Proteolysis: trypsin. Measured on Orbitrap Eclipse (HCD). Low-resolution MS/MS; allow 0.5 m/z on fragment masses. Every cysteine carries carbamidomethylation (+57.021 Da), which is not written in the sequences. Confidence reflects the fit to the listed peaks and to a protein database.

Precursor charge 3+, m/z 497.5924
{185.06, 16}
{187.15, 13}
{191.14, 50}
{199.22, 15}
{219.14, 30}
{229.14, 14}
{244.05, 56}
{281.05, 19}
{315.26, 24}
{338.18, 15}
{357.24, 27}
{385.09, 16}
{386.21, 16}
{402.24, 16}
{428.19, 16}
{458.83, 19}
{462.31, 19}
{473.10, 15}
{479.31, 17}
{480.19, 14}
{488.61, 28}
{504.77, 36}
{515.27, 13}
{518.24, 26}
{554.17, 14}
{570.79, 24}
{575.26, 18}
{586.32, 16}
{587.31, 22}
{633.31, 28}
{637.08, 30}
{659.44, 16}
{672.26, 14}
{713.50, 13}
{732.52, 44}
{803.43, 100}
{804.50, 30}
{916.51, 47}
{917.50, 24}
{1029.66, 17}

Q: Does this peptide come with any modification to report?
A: No reportable modification.

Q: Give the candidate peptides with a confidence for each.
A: FADQLIAVDHYAK
Conf.: confident, 99%
Other contenders: none in contention

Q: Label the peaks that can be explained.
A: y4 518.24 | y5 633.31 | y6 732.52 | y7 803.43 | y7^2 402.24 | y8 916.51 | y8^2 458.83 | y9 1029.66 | y9^2 515.27 | y11^2 637.08 | b2 219.14 | b4 462.31 | b5 575.26 | a2 191.14 | y7 iso1 804.50 | y8 iso1 917.50

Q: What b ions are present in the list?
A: b2, b4 and b5.

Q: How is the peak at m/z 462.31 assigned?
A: That's b4 at m/z 462.31, in other words the first 4 residues (FADQ), charge 1+.

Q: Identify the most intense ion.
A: For m/z 803.43, the assignment is y7: the last 7 residues (AVDHYAK), charge 1+.

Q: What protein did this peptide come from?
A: Spectrin alpha chain, non-erythrocytic 1 (Sptan1, P16546), residues 1507 to 1519.